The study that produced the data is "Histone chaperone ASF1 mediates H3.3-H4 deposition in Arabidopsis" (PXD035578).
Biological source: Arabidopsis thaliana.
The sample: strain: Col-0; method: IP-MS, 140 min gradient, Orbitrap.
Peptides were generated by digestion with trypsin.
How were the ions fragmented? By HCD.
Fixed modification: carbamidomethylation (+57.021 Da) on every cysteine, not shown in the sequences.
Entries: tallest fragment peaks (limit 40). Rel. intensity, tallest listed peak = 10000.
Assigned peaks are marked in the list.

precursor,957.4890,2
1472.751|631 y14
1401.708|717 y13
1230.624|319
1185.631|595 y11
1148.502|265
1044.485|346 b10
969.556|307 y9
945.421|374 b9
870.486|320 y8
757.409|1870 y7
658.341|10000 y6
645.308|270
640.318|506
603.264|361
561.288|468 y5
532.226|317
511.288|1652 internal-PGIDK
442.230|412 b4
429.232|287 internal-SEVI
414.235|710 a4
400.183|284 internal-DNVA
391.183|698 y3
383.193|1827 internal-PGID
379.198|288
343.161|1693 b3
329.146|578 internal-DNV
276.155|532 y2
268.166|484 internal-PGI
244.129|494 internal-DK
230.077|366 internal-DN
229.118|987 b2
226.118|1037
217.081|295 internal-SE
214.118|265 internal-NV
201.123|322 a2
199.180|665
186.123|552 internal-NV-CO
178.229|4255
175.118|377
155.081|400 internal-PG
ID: LDNVASESEVIVPGIDKE
Est. probability: 99%
Runners-up: nothing close
Modifications: none; Calculated mass: 1912.9630 Da; Backbone bonds with an ion: 12 of 17; Measured neutral mass: 1912.963 Da; Specificity: one end was not made by the enzyme; Residues the ladder does not order: L1-D2, S6-E7, S8-E9, G14-I15, K17-E18